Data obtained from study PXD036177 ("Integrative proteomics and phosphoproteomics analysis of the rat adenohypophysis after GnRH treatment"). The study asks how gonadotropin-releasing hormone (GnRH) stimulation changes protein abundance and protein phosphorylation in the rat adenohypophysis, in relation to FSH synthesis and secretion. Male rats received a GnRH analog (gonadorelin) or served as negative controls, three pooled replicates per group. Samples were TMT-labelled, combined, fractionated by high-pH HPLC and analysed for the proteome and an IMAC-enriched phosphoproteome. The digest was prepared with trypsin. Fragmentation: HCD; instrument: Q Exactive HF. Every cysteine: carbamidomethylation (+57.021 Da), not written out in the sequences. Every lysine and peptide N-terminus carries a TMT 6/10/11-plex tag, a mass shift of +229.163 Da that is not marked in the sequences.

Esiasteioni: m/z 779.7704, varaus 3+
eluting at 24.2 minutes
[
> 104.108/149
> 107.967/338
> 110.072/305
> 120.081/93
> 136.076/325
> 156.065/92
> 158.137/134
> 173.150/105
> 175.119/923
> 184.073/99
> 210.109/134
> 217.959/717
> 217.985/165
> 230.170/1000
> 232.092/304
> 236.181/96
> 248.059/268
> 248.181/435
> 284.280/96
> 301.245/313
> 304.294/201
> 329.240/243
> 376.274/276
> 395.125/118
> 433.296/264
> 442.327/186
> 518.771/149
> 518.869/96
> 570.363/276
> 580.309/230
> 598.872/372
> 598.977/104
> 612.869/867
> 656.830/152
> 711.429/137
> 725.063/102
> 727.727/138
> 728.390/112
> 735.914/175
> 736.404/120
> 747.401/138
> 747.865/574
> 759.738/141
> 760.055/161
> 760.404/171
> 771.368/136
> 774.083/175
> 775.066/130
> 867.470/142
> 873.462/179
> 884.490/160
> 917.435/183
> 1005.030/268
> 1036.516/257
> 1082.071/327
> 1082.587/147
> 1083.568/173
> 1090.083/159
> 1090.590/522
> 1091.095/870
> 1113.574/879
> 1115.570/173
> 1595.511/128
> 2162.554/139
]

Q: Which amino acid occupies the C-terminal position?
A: Arginine, written R.

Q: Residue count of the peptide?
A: It has 15 residues.

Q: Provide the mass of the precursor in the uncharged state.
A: (m/z − 1.00728) × 3 = 2336.289 Da.

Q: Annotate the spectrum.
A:
110.07	imm(H)
136.08	imm(Y)
175.12	y1
230.17	cleaved tag
301.25	a1
329.24	b1
442.33	b2
580.31	y4
612.87	b6²⁺
735.91	y10²⁺
774.08	precursor-NH3³⁺
867.47	b5
917.44	y7
1005.03	y14²⁺
1113.57	y9

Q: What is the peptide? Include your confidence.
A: {"VLQCHKPVHAEYLER": "99%"}